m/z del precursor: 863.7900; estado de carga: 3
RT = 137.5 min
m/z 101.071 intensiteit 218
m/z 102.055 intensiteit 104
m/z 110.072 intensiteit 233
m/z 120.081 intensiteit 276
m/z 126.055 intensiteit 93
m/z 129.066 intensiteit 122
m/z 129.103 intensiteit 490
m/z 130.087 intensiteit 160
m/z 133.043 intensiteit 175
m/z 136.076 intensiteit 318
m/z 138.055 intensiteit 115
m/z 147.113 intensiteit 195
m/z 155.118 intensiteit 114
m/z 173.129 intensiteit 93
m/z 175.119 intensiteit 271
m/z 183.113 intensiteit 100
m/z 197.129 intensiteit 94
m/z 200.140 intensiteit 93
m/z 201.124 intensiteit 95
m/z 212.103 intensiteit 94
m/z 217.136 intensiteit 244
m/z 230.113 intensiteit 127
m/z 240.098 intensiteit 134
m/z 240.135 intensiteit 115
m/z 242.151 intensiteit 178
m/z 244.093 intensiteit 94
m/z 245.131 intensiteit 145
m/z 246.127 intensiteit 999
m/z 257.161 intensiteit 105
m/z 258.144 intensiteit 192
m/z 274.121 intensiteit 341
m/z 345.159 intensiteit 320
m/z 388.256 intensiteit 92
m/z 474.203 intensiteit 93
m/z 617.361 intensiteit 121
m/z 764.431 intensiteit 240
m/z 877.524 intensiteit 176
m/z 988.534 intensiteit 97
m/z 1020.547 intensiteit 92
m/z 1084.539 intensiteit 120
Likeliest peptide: C[+57.0215]LAEQQKLQQENLQIFTQLQK isolated at M+1
Estimated probability: 90%
Next best: n/a
Formula: C112H186N32O36S | Theoretical neutral mass: 2587.3428 Da | Matched intensity: 64% | Taxon: Homo sapiens | Neutral mass: 2588.348 Da (M+1 peak) | Stretches of unproven order: C1-L2, Q5-Q14, T17-Q18, L19-Q20
What each peak is: imm(Q) 101.071 | imm(E) 102.055 | imm(F) 120.081 | y1-H2O 129.103 | y1-NH3 130.087 | a1 133.043 | y1 147.113 | int. TQ-H2O 212.103 | int. TQ 230.113 | int. LQ 242.151 | int. EN 244.093 | a2 246.127 | y2-H2O 257.161 | y2-NH3 258.144 | b2 274.121 | b3 345.159 | y3 388.256 | b4 474.203 | y5 617.361 | y6 764.431 | y7 877.524

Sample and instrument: Sample species: Homo sapiens. PBMCs cultured untreated; cytoplasmic protein fraction isolated, digested and analysed by LC-MS/MS on a Q Exactive high-resolution mass spectrometer. The proteins had been digested by trypsin. The fragments were produced by HCD.